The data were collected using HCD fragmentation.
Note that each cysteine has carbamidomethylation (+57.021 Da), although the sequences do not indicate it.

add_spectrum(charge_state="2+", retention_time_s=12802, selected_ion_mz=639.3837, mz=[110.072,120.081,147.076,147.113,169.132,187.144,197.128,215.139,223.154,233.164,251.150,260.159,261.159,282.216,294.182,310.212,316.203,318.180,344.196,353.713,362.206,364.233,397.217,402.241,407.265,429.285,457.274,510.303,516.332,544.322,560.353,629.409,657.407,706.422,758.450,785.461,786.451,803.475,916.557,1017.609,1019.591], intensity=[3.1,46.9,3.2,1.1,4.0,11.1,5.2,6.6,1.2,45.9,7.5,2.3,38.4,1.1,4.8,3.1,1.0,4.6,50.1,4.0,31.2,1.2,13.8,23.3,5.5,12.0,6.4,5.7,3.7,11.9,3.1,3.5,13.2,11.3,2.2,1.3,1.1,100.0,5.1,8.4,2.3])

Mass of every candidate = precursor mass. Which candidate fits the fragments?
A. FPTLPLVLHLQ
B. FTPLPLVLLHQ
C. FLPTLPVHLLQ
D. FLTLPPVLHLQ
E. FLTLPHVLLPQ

The answer is D. The b and y ions that match come to 4 for A, 3 for B, 7 for C, 12 for D and 9 for E.

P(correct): 99%
Explained peaks: 147.076 -> y1, 260.159 -> y2, 397.217 -> y3, 510.303 -> y4, 706.422 -> y6, 353.713 -> y6 2+, 803.475 -> y7, 402.241 -> y7 2+, 916.557 -> y8, 1017.609 -> y9, 261.159 -> b2, 362.206 -> b3, 786.451 -> y7-NH3, 344.196 -> b3-H2O, 457.274 -> b4-H2O, 233.164 -> a2, 169.132 -> internal-PV-CO, 187.144 -> internal-LT-CO, 197.128 -> internal-PV, 215.139 -> internal-LT, 223.154 -> internal-LH-CO, 251.150 -> internal-LH, 294.182 -> internal-PPV, 310.212 -> internal-PVL, 364.233 -> internal-LHL, 407.265 -> internal-LPPV, 544.322 -> internal-PPVLH, 560.353 -> internal-PVLHL, 657.407 -> internal-PPVLHL, 110.072 -> imm(H), 120.081 -> imm(F)